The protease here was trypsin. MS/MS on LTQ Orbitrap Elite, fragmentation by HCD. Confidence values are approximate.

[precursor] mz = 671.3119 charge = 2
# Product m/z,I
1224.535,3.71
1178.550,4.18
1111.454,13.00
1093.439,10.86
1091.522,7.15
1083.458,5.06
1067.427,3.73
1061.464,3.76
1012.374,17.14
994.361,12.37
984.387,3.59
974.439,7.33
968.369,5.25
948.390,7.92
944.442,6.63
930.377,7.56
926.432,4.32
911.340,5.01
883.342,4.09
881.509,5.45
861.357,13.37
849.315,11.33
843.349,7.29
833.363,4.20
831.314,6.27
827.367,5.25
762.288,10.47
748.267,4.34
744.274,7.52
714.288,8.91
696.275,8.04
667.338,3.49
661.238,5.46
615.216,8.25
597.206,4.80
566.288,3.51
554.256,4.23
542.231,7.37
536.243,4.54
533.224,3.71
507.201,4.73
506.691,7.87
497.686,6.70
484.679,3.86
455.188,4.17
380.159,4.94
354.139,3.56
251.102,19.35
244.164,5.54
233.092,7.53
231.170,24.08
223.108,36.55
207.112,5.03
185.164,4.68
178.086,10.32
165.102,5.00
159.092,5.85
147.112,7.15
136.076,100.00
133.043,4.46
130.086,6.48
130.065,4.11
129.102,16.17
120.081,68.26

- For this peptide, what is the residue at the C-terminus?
  Valine, V.

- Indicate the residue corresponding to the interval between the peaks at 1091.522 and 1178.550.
  The step is 87.028; serine (S) has residue mass 87.032 and matches it.

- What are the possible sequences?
  #1 YSFC[+57.0215]TDHTVLV - 99%

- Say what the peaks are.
  231.170 y2+ | 944.442 y8+ | 1091.522 y9+ | 1178.550 y10+ | 251.102 b2+ | 911.340 b7+ | 1012.374 b8+ | 506.691 b8++ | 1111.454 b9+ | 1224.535 b10+ | 926.432 y8-H2O+ | 233.092 b2-H2O+ | 380.159 b3-H2O+ | 994.361 b8-H2O+ | 497.686 b8-H2O++ | 1093.439 b9-H2O+ | 223.108 a2+ | 883.342 a7+ | 984.387 a8+ | 1083.458 a9+ | 354.139 internal TDH | 455.188 internal TDHT | 120.081 imm F | 133.043 imm C(cam) | 136.076 imm Y

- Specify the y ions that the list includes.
  y2, y8, y9 and y10.

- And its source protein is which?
  Fibronectin (FN1, P02751), residues 398 to 408.

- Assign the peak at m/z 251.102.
  m/z 251.102 is labelled b2+, which refers to the first 2 residues (YS), charge 1+.

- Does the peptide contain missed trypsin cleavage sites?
  Missed cleavages: none.